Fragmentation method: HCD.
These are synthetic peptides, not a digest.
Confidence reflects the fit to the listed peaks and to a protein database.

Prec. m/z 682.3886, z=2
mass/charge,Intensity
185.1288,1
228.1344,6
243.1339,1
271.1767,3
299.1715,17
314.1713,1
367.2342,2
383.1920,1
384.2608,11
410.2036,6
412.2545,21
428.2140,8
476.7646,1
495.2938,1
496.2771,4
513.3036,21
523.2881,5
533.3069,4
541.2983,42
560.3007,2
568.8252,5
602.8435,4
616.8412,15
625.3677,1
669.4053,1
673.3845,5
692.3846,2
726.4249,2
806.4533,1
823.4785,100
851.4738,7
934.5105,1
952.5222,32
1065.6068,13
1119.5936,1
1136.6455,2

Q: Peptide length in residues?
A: Residue count: 14.

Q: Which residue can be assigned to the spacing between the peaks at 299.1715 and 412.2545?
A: A residue mass of 113.0841, that of leucine or isoleucine (L/I), matches the observed gap of 113.0830.

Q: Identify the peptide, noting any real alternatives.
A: GGLALEPGRPNGLL
Confidence: near certain, 99%

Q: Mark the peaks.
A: {"185.13": "internal LA", "228.13": "b3", "243.13": "internal LE", "271.18": "a4", "299.17": "b4", "314.17": "internal ALE", "384.26": "a5", "412.25": "b5", "476.76": "y9(2+)", "496.28": "y5-17", "513.30": "y5", "523.29": "b6-18", "533.31": "y10(2+)", "541.30": "b6", "560.30": "b12(2+)", "568.83": "y11(2+)", "616.84": "b13(2+)", "625.37": "y12(2+)", "669.41": "y6", "673.38": "precursor-18(2+)", "726.42": "y7", "806.45": "y8-17", "823.48": "y8", "851.47": "b9", "934.51": "y9-18", "952.52": "y9", "1065.61": "y10", "1119.59": "b12", "1136.65": "y11"}

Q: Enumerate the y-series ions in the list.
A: y5, y6, y7, y8, y9, y10, y11 and y12.

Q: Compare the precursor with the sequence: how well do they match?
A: The calculated value is m/z 682.3883, and the resulting error is +0.5 ppm.

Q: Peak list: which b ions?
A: b3, b4, b5, b6, b9, b12 and b13.

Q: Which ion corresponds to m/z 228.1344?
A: The peak at m/z 228.1344 belongs to b3, i.e. the first 3 residues (GGL), charge 1+.